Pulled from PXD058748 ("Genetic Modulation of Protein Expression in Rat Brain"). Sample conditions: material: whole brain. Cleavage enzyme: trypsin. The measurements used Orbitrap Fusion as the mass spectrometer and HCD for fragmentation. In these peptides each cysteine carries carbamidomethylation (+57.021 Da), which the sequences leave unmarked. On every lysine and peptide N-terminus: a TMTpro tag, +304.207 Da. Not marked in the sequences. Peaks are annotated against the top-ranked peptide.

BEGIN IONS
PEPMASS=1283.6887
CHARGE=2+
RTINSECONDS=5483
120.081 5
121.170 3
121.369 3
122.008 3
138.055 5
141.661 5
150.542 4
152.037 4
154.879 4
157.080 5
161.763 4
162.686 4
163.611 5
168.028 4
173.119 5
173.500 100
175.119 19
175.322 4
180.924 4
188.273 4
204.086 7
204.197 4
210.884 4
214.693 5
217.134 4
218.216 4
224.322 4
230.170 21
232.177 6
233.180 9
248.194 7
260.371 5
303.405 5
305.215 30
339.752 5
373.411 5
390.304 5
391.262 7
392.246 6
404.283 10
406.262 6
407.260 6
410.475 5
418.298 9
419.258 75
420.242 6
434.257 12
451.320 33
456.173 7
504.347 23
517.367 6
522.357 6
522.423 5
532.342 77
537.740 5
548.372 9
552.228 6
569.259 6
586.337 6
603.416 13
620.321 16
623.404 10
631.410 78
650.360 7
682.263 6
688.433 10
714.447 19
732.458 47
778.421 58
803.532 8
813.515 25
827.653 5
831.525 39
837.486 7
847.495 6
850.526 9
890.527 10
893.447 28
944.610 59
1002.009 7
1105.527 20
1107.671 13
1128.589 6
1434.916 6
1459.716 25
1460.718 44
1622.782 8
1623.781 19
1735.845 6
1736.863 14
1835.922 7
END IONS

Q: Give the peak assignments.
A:
631.410 → b3
532.342 → b2
419.258 → b1
944.610 → b6
778.421 → y6
732.458 → b4
831.525 → b5
305.215 → tag ion
893.447 → y7
813.515 → b5-H2O
1459.716 → y13
504.347 → a2
1105.527 → y9
714.447 → b4-H2O
175.119 → y1
603.416 → a3
1107.671 → b7
803.532 → a5
1622.782 → y14
456.173 → internal-PDDQ
391.262 → a1
650.360 → y5
569.259 → internal-PDDQL

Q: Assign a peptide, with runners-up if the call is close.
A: NLVTVLYPSGIPDDQLQAYR (0.99)